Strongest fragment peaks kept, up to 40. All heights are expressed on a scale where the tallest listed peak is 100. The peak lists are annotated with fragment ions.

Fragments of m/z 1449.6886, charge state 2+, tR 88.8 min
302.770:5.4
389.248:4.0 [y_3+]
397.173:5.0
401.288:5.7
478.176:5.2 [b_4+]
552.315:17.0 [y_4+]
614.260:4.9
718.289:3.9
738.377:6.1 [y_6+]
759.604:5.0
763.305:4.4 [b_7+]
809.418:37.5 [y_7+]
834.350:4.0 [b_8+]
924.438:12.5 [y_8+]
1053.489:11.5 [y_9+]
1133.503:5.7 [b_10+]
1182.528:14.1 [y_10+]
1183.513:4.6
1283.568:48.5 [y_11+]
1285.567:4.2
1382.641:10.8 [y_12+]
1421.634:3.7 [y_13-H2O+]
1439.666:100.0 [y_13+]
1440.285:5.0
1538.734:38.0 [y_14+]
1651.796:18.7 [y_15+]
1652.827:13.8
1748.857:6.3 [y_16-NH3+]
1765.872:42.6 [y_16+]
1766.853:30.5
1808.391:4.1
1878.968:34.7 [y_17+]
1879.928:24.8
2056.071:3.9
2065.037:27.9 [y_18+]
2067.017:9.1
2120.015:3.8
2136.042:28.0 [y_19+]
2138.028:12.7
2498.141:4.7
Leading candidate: MSMQDGIAWLNLVGVTEEDAGEYTLR (prob. 99%)
Modified residues: none | Elemental formula: C125H196N32O43S2 | Cleavages seen: 17 of 25 | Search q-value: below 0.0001 | Precursor neutral mass: 2897.363 Da

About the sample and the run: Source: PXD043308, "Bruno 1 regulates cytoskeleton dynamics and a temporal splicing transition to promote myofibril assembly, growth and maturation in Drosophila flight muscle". Origin (species): Drosophila melanogaster. Sample conditions: material: flight muscle. The peptides result from digestion with trypsin. Spectra were acquired by HCD fragmentation; the instrument was Q Exactive HF.